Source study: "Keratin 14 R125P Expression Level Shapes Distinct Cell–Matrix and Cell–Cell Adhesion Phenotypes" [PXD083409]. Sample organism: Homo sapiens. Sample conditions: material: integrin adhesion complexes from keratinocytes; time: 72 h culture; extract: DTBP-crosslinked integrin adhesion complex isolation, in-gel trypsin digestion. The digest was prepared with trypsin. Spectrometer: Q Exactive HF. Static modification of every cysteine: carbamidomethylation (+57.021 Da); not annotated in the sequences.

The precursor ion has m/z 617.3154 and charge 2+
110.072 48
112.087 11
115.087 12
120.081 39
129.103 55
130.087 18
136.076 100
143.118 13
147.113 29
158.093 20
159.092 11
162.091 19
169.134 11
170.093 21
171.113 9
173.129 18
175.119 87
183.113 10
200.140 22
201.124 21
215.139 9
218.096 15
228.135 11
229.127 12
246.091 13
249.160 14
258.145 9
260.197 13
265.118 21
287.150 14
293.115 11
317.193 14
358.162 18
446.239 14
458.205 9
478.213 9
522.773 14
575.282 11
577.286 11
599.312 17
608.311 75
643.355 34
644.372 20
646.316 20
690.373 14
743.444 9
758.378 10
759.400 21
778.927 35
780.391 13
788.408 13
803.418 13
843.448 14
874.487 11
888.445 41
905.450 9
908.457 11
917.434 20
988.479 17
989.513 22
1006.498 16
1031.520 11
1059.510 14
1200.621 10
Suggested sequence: [Acetyl]-FRELAEEAAR
Est. probability: 80%
Alternative assignments: nothing close
Ion assignments:
175.119 y1
317.193 y3
446.239 y4
575.282 y5
646.316 y6
759.400 y7
888.445 y8
522.773 y9^2+
788.408 b6
917.434 b7
988.479 b8
1059.510 b9
158.093 y1-NH3
229.127 y2-NH3
458.205 b3-NH3
162.091 a1
1031.520 a9
608.311 precursor-H2O^2+
112.087 immonium R-NH3
120.081 immonium F